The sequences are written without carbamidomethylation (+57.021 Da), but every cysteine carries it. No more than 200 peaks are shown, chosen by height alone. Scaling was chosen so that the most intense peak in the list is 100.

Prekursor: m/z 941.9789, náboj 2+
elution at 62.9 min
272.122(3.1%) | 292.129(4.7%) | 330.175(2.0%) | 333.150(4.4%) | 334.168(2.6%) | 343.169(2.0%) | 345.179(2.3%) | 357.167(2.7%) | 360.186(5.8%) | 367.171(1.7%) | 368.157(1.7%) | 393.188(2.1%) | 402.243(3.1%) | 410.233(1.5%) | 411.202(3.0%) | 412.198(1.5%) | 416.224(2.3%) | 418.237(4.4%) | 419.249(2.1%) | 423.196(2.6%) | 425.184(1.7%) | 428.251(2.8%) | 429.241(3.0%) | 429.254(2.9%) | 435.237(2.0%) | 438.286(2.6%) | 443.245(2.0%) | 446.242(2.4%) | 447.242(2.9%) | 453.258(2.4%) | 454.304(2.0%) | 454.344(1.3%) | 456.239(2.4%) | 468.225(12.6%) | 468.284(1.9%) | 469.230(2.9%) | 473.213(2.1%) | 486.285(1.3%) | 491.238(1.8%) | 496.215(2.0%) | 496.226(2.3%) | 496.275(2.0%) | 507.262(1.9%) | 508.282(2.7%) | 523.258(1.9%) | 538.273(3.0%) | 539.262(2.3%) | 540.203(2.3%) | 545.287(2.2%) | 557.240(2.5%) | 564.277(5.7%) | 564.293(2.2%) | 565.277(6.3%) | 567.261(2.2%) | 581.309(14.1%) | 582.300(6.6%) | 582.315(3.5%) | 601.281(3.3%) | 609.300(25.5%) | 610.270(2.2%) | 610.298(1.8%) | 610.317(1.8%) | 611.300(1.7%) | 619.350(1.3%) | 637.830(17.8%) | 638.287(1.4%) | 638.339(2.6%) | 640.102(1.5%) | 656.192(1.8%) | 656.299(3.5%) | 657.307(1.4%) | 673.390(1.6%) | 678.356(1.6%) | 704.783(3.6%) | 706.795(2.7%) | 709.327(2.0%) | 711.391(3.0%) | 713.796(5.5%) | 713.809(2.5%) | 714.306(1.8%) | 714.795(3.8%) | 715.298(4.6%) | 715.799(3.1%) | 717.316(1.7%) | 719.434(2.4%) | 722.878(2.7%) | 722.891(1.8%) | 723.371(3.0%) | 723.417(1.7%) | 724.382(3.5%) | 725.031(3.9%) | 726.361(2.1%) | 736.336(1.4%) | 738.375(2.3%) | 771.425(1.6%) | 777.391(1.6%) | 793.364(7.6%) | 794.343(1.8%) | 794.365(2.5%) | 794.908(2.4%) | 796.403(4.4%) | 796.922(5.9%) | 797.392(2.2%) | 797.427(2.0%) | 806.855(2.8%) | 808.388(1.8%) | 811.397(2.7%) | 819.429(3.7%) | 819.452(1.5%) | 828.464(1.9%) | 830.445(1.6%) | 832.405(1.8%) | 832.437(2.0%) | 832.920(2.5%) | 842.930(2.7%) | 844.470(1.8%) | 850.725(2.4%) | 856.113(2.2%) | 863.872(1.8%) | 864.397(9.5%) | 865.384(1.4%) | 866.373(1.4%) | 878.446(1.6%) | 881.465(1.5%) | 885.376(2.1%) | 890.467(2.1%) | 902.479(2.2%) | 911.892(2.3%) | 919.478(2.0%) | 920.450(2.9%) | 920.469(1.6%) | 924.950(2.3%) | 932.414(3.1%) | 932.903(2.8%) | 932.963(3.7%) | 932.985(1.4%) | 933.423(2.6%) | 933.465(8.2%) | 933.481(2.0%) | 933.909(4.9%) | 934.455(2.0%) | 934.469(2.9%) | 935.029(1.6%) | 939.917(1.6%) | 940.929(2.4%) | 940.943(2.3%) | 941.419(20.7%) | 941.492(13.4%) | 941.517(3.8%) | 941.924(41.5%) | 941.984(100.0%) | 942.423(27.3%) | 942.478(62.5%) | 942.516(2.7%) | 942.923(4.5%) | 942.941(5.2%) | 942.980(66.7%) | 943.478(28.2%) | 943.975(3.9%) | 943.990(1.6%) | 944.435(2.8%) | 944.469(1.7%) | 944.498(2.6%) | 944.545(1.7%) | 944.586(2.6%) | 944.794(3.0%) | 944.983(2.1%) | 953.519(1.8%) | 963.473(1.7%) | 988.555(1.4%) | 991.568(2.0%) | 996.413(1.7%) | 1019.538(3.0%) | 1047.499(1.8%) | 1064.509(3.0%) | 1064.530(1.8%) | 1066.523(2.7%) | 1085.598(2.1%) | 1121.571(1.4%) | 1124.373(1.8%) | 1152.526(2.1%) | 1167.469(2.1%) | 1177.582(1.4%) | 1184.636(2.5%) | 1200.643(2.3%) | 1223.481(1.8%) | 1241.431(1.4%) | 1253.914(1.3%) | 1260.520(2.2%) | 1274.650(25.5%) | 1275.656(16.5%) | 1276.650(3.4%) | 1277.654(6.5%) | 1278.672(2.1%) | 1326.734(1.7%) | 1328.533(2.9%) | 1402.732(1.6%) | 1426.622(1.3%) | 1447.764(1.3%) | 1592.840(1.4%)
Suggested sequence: YGAFGLPITVAHVDGQTH (prob. 99%)
Modifications: none
Elemental formula: C86H127N23O25
Theoretical neutral mass: 1881.9373 Da
Precursor error: +3.1 ppm
Backbone bonds with an ion: 11 of 17
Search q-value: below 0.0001
Protein: Glutathione S-transferase kappa 1 (GSTK1, Q9Y2Q3)
Residues: 178-195
Neutral mass: 1881.943 Da
Order not shown by the fragments: Y1-A3, D14-H18
What each peak is: y5 at 557.240; y6 at 656.299; y7 at 793.364; y8 at 864.397; y9 at 963.473; y10 at 1064.509; y11 at 1177.582; y12 at 1274.650; y12(2+) at 637.830; y14(2+) at 722.878; y15(2+) at 796.403; b3 at 292.129; b5 at 496.226; b6 at 609.300; b8 at 819.429; b10 at 1019.538; b13 at 1326.734; y3-H2O at 367.171; y3-NH3 at 368.157; y4-NH3 at 425.184; y5-NH3 at 540.203; y6-H2O at 638.287; y10-NH3 at 1047.499; b9-H2O at 902.479; a5 at 468.225; a6 at 581.309; prec-H2O(2+) at 932.963; prec-NH3(2+) at 933.465; int(VDG) at 272.122; int(AHVD) at 423.196; a5 M+1 at 469.230; a6 M+1 at 582.315; y6 M+1 at 657.307; y7 M+1 at 794.365; y12 M+1 at 1275.656; y12 M+2 at 1276.650

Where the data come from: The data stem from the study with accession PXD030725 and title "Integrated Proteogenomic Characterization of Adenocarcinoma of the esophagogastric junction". Sample species: Homo sapiens. Experimental condition: material: esophagogastric junction tissue. Enzyme used for proteolysis: trypsin. The spectra were recorded on autoflex.